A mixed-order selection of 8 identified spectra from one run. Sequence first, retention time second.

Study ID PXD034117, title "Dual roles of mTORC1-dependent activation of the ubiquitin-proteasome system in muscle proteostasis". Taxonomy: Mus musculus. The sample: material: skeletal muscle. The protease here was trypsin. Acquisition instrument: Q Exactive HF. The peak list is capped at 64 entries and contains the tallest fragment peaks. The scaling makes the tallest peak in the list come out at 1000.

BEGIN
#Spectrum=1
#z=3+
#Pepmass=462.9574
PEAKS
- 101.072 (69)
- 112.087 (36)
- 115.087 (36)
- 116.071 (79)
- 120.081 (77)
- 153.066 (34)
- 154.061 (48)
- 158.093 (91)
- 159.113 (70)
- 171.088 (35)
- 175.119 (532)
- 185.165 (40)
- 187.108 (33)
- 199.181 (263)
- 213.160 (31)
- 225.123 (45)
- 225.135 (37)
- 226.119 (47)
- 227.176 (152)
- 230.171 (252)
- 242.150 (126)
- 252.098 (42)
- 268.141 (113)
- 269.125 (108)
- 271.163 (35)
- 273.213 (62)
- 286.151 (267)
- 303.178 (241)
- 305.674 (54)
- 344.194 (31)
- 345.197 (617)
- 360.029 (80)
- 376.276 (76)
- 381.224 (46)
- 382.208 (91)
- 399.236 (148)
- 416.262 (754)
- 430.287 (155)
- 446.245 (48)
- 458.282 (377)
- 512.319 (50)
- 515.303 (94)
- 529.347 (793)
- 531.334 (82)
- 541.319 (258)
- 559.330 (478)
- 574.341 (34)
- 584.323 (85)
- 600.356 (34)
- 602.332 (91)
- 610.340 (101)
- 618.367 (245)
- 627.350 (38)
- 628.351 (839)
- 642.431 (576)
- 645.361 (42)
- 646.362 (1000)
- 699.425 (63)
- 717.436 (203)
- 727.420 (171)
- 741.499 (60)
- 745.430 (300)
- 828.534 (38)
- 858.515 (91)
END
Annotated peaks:
ion	m/z
y1	175.119
y2	303.178
y3	416.262
y4	529.347
y5	642.431
y6	741.499
y7	828.534
b1	345.197
b2	458.282
b3	559.330
b4	646.362
b5	745.430
b6	858.515
y1-NH3	158.093
y2-NH3	286.151
y3-NH3	399.236
y4-NH3	512.319
b3-H2O	541.319
b4-H2O	628.351
b5-H2O	727.420
a2	430.287
a3	531.334
a4	618.367
a5	717.436
int SV-CO	159.113
int VL-CO	185.165
int SV	187.108
int LI-CO	199.181
int VL	213.160
int LI	227.176
int LQ	242.150
imm(Q)	101.072
imm(R-NH3)	112.087
tag ion	230.171
Best candidate: (+229.16)-DLTSVLILQR 99%
Eluted at 69.8 min

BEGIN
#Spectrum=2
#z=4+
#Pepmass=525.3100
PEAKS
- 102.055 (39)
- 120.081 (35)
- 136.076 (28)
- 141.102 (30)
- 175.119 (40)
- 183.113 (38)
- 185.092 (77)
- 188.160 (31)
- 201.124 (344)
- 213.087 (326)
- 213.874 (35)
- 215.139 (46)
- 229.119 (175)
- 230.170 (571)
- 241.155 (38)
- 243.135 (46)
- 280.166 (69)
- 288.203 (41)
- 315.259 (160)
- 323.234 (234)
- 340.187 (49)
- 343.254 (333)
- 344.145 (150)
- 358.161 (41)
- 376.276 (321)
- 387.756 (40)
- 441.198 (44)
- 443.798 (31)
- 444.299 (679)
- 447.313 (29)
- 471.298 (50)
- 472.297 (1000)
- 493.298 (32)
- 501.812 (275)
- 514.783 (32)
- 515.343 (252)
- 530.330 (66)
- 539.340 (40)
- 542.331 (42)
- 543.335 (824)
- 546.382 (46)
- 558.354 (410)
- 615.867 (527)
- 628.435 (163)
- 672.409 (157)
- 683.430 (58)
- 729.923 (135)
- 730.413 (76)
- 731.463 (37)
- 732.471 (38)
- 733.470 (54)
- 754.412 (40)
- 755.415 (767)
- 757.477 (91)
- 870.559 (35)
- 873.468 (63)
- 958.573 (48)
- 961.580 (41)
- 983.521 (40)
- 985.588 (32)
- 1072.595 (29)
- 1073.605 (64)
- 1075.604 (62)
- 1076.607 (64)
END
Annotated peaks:
ion	m/z
y1	376.276
y3^2	323.234
y4^2	387.756
y5^2	444.299
y6^2	501.812
y7^2	558.354
y8^2	615.867
y9^2	672.409
y10^2	729.923
b1	343.254
b2	472.297
b3	543.335
b5	755.415
b7	983.521
y3-NH3	628.435
y4-NH3	757.477
y5-NH3	870.559
y6-NH3	985.588
y6-NH3^2	493.298
a1	315.259
a3	515.343
int PD-CO	185.092
int DI-CO	201.124
int PD	213.087
int LE-CO	215.139
int DI	229.119
int LE	243.135
int DID	344.145
int DLE	358.161
int PDID	441.198
imm(E)	102.055
tag ion	230.170
Best candidate: (+229.16)-LEAPDIDLDLELRK(+229.16) 99%
Eluted at 77.7 min

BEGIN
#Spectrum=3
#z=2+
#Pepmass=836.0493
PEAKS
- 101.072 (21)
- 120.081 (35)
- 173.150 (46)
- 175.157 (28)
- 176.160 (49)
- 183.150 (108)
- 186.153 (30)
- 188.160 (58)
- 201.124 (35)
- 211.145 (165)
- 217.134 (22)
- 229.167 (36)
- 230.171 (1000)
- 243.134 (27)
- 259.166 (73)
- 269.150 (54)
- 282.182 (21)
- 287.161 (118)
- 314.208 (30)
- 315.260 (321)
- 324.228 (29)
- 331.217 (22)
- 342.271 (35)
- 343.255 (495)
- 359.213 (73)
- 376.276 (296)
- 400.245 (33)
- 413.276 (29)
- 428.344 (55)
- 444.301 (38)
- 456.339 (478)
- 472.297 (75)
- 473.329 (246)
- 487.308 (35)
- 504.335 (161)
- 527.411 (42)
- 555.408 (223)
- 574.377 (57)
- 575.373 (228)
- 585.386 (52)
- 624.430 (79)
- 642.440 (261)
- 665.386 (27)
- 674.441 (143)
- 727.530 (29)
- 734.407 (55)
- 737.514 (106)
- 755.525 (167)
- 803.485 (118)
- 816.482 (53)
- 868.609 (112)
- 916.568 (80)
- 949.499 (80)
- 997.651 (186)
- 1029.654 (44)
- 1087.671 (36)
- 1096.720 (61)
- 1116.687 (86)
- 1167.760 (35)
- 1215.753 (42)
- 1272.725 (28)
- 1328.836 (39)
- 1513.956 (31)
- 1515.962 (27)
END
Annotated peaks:
ion	m/z
y1	376.276
y2	504.335
y3	575.373
y4	674.441
y5	803.485
y6	916.568
y7	1029.654
y8	1116.687
y9	1215.753
y10	1328.836
b1	343.255
b2	456.339
b3	555.408
b4	642.440
b5	755.525
b6	868.609
b7	997.651
b8	1096.720
b9	1167.760
y2-NH3	487.308
b4-H2O	624.430
b5-H2O	737.514
a1	315.260
a2	428.344
a3	527.411
a5	727.530
int SL	201.124
int IE	243.134
int SLI	314.208
int LVSL	413.276
imm(Q)	101.072
tag ion	230.171
Best candidate: (+229.16)-ILVSLIEVAQK(+229.16) 99%
Eluted at 94.1 min

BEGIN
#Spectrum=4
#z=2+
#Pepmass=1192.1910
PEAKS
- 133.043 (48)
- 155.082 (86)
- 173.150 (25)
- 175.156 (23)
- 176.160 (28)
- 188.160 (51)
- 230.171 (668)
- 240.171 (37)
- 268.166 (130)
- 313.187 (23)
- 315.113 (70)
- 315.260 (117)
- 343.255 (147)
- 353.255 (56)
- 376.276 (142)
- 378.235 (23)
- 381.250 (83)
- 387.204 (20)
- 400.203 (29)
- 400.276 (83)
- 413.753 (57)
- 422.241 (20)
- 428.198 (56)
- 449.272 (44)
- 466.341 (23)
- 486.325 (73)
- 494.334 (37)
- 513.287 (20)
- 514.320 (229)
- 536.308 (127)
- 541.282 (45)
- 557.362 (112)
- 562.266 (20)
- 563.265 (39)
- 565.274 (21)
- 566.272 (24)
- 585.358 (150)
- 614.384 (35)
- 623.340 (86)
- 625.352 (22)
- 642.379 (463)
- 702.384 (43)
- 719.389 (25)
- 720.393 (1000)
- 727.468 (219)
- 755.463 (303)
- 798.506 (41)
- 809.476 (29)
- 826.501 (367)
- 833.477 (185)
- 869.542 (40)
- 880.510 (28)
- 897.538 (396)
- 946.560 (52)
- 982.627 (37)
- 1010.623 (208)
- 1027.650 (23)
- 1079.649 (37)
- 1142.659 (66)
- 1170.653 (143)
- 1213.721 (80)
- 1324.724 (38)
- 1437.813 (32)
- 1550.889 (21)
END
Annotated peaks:
ion	m/z
y1	376.276
y2	536.308
y3	623.340
y4	720.393
y5	833.477
y6	946.560
y9	1213.721
b1	343.255
b2	400.276
b3	514.320
b4	585.358
b5	642.379
b6	755.463
b7	826.501
b8	897.538
b9	1010.623
b10	1170.653
b12	1324.724
b13	1437.813
b14	1550.889
y4-H2O	702.384
b5-NH3	625.352
b7-NH3	809.476
b8-NH3	880.510
a1	315.260
a3	486.325
a4	557.362
a5	614.384
a6	727.468
a7	798.506
a8	869.542
a9	982.627
a10	1142.659
int PG	155.082
int PGL	268.166
int AGIA	313.187
int C(+57.02)PG	315.113
int PGLL	381.250
int LC(+57.02)PG	428.198
int PGLLL	494.334
imm(C(cam))	133.043
tag ion	230.171
Best candidate: (+229.16)-LGNAGIAALC(+57.02)PGLLLPSC(+57.02)K(+229.16) 99%
Eluted at 89.4 min

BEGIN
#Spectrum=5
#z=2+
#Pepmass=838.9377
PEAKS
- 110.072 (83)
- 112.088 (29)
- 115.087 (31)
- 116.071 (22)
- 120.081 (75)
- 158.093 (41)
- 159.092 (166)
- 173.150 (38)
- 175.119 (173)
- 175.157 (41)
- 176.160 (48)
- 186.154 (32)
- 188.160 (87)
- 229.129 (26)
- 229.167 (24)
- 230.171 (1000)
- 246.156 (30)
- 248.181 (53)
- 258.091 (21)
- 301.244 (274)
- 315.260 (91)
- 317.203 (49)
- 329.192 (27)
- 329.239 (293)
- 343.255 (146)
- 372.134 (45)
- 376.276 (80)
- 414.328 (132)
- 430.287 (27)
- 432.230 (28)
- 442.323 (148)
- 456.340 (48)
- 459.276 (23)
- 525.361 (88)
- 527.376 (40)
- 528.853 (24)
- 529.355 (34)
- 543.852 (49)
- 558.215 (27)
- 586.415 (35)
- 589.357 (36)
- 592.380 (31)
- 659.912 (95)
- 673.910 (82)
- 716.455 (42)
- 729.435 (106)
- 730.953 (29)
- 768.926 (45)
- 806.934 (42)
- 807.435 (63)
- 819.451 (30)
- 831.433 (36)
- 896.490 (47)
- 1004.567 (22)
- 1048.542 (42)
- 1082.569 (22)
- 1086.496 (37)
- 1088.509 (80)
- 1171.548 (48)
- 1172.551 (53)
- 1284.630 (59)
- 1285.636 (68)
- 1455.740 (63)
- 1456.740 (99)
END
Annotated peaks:
ion	m/z
y1	175.119
y2	246.156
y6	831.433
y8	1088.509
b1	329.239
b2	442.323
b3	589.357
y1-NH3	158.093
y2-NH3	229.129
y9-CH4SO	1171.548
y10-CH4SO	1284.630
b3-CH4SO	525.361
b6-CH4SO	896.490
b7-CH4SO	1082.569
a1	301.244
a2	414.328
parent-CH4SO^2	806.934
int PC(+57.02)N	372.134
int PC(+57.02)NW	558.215
imm(R-NH3)	112.088
imm(W)	159.092
tag ion	230.171
parent-CH4SO^2+i	807.435
y9-CH4SO+i	1172.551
y10-CH4SO+i	1285.636
Best candidate: (+229.16)-VIM(+15.99)PC(+57.02)NWWVAR 99%
Eluted at 72.9 min

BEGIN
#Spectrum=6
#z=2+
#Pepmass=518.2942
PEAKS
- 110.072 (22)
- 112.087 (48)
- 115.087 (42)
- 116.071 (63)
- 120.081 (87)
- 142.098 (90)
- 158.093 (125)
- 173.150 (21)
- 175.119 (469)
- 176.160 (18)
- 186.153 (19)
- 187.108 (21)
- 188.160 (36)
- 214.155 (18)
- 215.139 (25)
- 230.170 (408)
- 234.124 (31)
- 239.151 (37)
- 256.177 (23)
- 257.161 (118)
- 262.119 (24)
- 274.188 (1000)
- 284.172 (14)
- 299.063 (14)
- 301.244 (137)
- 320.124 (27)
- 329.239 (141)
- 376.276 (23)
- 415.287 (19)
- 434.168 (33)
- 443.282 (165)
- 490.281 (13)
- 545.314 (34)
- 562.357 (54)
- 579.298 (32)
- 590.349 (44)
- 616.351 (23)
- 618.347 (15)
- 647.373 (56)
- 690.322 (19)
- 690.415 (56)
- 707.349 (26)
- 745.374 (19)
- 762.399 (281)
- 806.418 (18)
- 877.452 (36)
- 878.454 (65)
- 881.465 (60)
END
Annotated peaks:
ion	m/z
y1	175.119
y2	274.188
y6	707.349
b1	329.239
b2	443.282
b3	590.349
b4	647.373
b5	762.399
y1-NH3	158.093
y2-H2O	256.177
y2-NH3	257.161
y6-NH3	690.322
b5-NH3	745.374
a1	301.244
a2	415.287
a3	562.357
int NF-CO	234.124
int NF	262.119
int FGD	320.124
int NFGD	434.168
imm(R-NH3)	112.087
imm(F)	120.081
tag ion	230.170
Best candidate: (+229.16)-VNFGDVR 99%
Eluted at 41.1 min

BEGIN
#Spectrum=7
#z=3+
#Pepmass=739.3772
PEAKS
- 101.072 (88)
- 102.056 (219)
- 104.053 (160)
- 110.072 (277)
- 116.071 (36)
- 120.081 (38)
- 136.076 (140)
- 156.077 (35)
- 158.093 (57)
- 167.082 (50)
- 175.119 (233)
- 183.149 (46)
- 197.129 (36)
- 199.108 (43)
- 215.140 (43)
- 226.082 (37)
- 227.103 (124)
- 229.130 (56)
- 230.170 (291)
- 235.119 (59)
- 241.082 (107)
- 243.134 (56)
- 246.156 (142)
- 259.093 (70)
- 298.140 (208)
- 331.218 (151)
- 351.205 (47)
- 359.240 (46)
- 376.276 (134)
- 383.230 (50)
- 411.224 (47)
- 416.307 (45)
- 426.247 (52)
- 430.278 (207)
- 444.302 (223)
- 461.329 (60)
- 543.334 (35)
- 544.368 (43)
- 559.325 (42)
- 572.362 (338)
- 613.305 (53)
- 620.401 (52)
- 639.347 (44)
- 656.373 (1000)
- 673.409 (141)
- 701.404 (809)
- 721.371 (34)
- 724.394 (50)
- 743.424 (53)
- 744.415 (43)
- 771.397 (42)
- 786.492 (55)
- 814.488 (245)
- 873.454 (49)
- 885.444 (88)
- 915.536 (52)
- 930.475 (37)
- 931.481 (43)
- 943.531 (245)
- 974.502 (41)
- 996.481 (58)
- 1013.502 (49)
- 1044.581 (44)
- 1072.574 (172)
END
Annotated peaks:
ion	m/z
y1	175.119
y2	246.156
y3	359.240
y4	430.278
y5	559.325
y6	656.373
y7	771.397
y8	885.444
y9	1013.502
b1	331.218
b2	444.302
b3	572.362
b4	701.404
b5	814.488
b6	943.531
b7	1072.574
y1-NH3	158.093
y2-NH3	229.130
y6-NH3	639.347
y9-NH3	996.481
a2	416.307
a3	544.368
a4	673.409
a5	786.492
a6	915.536
a7	1044.581
int PE-CO	199.108
int EL-CO	215.140
int PE	227.103
int EE-H2O	241.082
int EL	243.134
int EE	259.093
int PEA	298.140
int PEAI	411.224
imm(Q)	101.072
imm(E)	102.056
imm(M)	104.053
tag ion	230.170
Best candidate: (+229.16)-TLQELEEMQNDPEAIAR 99%
Eluted at 68.2 min

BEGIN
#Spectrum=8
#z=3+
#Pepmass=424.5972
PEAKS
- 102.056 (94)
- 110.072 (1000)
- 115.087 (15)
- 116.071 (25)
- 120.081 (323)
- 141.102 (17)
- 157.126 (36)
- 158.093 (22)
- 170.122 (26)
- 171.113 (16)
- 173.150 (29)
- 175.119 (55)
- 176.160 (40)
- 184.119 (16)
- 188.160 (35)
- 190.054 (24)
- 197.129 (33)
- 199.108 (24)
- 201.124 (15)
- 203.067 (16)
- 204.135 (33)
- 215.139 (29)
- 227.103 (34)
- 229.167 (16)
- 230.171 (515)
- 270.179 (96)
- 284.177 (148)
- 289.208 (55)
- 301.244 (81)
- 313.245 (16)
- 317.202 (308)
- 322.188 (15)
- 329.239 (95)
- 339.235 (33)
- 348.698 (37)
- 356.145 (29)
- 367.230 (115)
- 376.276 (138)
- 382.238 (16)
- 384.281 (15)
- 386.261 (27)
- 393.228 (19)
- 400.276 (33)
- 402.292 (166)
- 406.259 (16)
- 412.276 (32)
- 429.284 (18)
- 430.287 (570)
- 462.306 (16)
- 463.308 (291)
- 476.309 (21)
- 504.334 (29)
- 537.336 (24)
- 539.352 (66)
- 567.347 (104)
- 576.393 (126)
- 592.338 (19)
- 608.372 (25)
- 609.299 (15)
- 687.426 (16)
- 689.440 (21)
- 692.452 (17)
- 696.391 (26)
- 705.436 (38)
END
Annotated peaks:
ion	m/z
y1	376.276
y2	463.308
y3	576.393
y4	705.436
b1	317.202
b2	430.287
b3	567.347
b3^2	284.177
b4	696.391
b4^2	348.698
y4-H2O	687.426
b2-H2O	412.276
a1	289.208
a2	402.292
a3	539.352
int LS	201.124
imm(E)	102.056
imm(H)	110.072
tag ion	230.171
Best candidate: (+229.16)-SLHELSK(+229.16) 99%
Eluted at 29.6 min